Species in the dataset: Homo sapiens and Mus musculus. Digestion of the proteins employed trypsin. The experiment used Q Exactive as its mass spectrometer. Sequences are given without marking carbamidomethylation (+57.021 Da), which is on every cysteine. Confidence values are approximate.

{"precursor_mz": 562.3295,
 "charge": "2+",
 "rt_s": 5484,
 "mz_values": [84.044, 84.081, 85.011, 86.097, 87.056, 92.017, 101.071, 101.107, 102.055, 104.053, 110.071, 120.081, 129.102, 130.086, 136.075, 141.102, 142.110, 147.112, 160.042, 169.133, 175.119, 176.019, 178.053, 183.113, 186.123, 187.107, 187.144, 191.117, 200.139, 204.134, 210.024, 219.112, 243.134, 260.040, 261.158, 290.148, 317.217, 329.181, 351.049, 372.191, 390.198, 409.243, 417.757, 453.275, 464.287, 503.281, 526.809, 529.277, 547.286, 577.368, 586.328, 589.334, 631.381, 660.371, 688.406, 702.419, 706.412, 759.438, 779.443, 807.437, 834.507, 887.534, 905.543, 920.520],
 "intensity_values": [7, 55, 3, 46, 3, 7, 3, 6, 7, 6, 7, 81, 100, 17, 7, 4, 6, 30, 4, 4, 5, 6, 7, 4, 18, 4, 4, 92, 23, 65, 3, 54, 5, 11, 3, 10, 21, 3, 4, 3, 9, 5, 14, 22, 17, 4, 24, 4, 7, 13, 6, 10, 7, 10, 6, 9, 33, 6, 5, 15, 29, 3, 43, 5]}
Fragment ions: [(147.112, "y1"), (204.134, "y2"), (317.217, "y3"), (464.287, "y4"), (577.368, "y5"), (706.412, "y6"), (834.507, "y7"), (417.757, "y7++"), (905.543, "y8"), (453.275, "y8++"), (526.809, "y9++"), (219.112, "b2"), (290.148, "b3"), (547.286, "b5"), (660.371, "b6"), (807.437, "b7"), (920.520, "b8"), (129.102, "y1-H2O"), (130.086, "y1-NH3"), (186.123, "y2-H2O"), (187.107, "y2-NH3"), (688.406, "y6-H2O"), (409.243, "y7-NH3++"), (887.534, "y8-H2O"), (529.277, "b5-H2O"), (191.117, "a2"), (779.443, "a7"), (200.139, "internal AK"), (243.134, "internal EL"), (261.158, "internal LF"), (329.181, "internal AKE"), (503.281, "internal ELFL"), (84.044, "E-H2O immonium"), (84.081, "K-NH3 immonium"), (86.097, "L/I immonium"), (101.107, "K immonium"), (102.055, "E immonium"), (120.081, "F immonium")]
Best match: AFAKELFLGK - firm, 99%
Molecular formula: C55H86N12O13
Mass error: +0.6 ppm
Backbone bonds with an ion: 9 of 9
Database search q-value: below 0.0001
Source protein: Complex I assembly factor ACAD9, mitochondrial (ACAD9, Q9H845)
Residues: 38-47
Protein's organism: Homo sapiens
Neutral mass: 1122.644 Da